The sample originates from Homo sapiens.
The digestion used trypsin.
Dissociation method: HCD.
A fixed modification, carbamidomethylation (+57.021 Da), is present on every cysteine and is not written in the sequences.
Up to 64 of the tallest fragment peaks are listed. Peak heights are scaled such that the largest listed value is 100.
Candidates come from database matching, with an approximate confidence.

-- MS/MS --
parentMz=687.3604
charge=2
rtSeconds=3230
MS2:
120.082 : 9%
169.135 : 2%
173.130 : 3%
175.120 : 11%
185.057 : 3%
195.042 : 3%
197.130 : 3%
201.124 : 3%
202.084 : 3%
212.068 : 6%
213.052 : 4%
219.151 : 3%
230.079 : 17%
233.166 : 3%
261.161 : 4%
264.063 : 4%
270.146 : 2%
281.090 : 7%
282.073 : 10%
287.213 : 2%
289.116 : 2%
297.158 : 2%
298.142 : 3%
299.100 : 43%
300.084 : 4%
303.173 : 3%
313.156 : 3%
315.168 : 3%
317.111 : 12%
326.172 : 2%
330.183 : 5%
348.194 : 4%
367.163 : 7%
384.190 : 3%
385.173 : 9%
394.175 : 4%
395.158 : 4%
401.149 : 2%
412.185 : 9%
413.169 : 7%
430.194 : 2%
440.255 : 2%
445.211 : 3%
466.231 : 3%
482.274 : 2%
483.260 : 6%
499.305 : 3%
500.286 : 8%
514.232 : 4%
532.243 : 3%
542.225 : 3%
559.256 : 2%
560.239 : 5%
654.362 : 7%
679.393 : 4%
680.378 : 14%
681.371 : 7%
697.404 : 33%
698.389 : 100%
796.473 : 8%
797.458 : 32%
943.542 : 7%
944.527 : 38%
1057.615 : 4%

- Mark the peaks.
  698.389  y6+
299.100  b3-H2O+
944.527  y8+
797.458  y7+
230.079  b2+
680.378  y6-H2O+
317.111  b3+
175.120  y1+
120.082  immonium F
412.185  b4-H2O+
500.286  y4+
413.169  b4-NH3+
483.260  y4-NH3+
212.068  b2-H2O+
330.183  int SLF-H2O
560.239  b5-NH3+
213.052  b2-NH3+
1057.615  y9+
300.084  b3-NH3+
348.194  int SLF
261.161  int LF
233.166  int LF-CO
173.130  int SL-CO
202.084  a2+
315.168  int NSL
201.124  int SL
197.130  int VP
169.135  int VP-CO
297.158  int NSL-H2O
430.194  b4+
326.172  int PVQ[+0.9840]
289.116  a3+
482.274  y4-H2O+
559.256  b5-H2O+

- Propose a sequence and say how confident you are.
  DNSLFVPTPVQ[+0.9840]R
Confidence: confident, 99%
Runners-up: none found

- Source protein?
  Phytanoyl-CoA dioxygenase domain-containing protein 1 (PHYHD1, Q5SRE7), residues 223 to 234.

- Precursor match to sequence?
  Theory gives m/z 687.3566; the error is then +5.5 ppm.

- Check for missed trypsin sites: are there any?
  Missed sites: 0.

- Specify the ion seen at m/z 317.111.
  m/z 317.111 is identified as b3+, representing the first 3 residues (DNS), charge 1+.